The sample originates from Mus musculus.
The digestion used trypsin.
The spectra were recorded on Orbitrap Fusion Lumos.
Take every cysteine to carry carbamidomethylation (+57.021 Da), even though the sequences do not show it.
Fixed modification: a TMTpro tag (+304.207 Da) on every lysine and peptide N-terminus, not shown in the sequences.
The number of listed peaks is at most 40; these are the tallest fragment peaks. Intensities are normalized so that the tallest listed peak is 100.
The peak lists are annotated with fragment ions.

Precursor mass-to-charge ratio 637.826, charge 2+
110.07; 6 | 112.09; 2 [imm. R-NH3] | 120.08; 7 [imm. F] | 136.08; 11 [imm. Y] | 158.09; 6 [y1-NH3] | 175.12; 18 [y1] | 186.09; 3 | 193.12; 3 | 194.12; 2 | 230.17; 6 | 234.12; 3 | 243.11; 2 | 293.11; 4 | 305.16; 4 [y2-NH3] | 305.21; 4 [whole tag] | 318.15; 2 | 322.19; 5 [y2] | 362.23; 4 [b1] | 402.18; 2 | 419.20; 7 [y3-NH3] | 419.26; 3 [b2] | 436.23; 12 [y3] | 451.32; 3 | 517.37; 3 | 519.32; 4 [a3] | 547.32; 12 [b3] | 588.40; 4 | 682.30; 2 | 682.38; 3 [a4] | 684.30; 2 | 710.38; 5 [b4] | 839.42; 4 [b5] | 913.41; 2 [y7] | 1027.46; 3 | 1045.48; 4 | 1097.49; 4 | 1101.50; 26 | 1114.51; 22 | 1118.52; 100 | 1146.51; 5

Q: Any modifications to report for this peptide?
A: No, none.

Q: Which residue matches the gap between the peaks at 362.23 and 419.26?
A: The spacing of 57.03 matches glycine (G), whose residue mass is 57.02.

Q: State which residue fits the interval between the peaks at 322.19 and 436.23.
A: The distance between the peaks is 114.04, which fits the residue mass of asparagine (N), 114.04.

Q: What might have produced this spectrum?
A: GGQYENFR
Reliability: almost certain